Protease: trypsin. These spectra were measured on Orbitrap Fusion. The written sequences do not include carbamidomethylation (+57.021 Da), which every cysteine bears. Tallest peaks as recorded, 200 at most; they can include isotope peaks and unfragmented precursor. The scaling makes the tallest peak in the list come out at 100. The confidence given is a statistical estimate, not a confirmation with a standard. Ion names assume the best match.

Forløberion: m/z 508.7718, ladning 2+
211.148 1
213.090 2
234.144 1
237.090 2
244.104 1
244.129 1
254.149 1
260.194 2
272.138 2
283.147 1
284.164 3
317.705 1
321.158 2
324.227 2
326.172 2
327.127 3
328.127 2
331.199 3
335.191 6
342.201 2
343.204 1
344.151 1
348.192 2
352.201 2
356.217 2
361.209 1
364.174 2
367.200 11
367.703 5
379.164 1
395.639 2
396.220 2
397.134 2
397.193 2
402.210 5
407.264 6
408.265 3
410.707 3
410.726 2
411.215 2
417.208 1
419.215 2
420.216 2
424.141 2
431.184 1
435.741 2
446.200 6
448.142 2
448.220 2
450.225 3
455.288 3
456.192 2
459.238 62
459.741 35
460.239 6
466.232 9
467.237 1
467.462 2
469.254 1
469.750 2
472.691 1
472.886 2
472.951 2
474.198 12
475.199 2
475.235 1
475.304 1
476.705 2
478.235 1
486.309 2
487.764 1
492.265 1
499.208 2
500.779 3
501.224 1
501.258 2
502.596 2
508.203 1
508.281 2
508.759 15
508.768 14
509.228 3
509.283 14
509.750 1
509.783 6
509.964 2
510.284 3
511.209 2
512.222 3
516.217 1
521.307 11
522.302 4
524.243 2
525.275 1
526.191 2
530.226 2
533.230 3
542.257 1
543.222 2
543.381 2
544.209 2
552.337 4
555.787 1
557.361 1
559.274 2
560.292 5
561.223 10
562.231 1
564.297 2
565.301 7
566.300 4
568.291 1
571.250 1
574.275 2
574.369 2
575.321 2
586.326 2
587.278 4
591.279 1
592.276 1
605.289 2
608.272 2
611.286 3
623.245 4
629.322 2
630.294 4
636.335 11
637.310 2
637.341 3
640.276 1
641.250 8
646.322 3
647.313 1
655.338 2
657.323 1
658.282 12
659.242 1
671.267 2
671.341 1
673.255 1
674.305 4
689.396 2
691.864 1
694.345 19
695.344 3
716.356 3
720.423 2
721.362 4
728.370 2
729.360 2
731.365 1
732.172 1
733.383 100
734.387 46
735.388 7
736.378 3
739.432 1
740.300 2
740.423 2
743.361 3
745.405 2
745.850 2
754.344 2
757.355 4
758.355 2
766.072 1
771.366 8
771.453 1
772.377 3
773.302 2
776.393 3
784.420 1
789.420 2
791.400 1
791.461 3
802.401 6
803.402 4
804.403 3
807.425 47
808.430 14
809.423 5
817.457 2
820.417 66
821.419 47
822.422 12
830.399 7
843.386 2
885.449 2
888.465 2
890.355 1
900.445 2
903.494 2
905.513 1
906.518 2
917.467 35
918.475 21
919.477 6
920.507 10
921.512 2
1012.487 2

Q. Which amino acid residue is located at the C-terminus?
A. The residue is lysine (K).

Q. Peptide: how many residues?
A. 9 residues.

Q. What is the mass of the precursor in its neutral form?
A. 1015.529 Da, the result of (m/z minus 1.00728) times 2.

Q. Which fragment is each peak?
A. [(260.19, "y2"), (284.16, "b3"), (327.13, "int PDN"), (367.20, "y6++"), (367.70, "y6++ isotope"), (407.26, "y3"), (408.27, "y3 isotope"), (410.71, "y7++"), (450.23, "y8-H2O++"), (459.24, "y8++"), (459.74, "y8++ isotope"), (460.24, "y8++ 2nd isotope"), (474.20, "int PDNF"), (475.20, "int PDNF isotope"), (478.24, "b5-H2O"), (521.31, "y4"), (587.28, "int PDNFI"), (592.28, "b6-H2O"), (636.34, "y5"), (637.34, "y5 isotope"), (658.28, "int PSPDNF"), (716.36, "y6-NH3"), (733.38, "y6"), (734.39, "y6 isotope"), (735.39, "y6 2nd isotope"), (757.36, "b7"), (758.36, "b7 isotope"), (802.40, "y7-H2O"), (803.40, "y7-H2O isotope"), (804.40, "y7-H2O 2nd isotope"), (820.42, "y7"), (821.42, "y7 isotope"), (822.42, "y7 2nd isotope"), (900.45, "y8-NH3"), (917.47, "y8"), (918.48, "y8 isotope"), (919.48, "y8 2nd isotope")]

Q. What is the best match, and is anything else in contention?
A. {"VPSPDNFIK": 0.99}

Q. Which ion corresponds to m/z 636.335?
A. The peak at m/z 636.335 belongs to y5, i.e. the last 5 residues (DNFIK), charge 1+.

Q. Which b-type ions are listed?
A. b3 and b7.